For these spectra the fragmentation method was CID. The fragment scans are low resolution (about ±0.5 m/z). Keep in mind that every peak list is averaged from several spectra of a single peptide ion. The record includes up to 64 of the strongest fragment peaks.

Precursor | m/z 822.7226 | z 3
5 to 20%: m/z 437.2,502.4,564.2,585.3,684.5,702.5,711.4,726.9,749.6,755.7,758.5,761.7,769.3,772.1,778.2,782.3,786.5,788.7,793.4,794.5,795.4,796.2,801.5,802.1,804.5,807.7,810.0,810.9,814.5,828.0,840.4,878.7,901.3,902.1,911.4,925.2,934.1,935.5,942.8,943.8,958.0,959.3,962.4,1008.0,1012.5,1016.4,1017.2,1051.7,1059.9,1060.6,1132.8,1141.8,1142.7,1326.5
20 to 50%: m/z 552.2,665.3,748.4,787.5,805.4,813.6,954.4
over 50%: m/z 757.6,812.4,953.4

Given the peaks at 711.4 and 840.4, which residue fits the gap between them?
With a residue mass of 129.0, glutamate (E) matches the gap of 129.0.

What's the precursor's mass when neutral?
It comes to 2465.146 Da, via (m/z − 1.00728) × 3.

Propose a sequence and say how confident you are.
  AIYSFEELPEFQTVFLDDM(+15.99)R - 0.99

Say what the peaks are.
437.2 y3 | 552.2 y4 | 564.2 b5-H2O | 665.3 y5 | 711.4 b6 | 748.4 y12-H2O++ | 757.6 y12++ | 795.4 y6-NH3 | 812.4 y6 | 813.6 y6 M+1 | 828.0 b14++ | 840.4 b7 | 878.7 y14++ | 901.3 b15++ | 911.4 y7 | 934.1 y15-H2O++ | 935.5 b8-H2O | 942.8 y15++ | 953.4 b8 | 954.4 b8 M+1 | 958.0 b16++ | 1012.5 y8 | 1016.4 y16++ | 1059.9 y17++ | 1141.8 y18++ | 1326.5 b11

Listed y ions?
y3, y4, y5, y6, y7, y8, y12, y14, y15, y16, y17 and y18.

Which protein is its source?
Coatomer subunit beta (sec26, Q9UUF7), residues 623 to 642.

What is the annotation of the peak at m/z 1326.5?
Ion: b11. m/z: 1326.5. Corresponds to the first 11 residues (AIYSFEELPEF), charge 1+.

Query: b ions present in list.
b6, b7, b8, b11, b14, b15 and b16.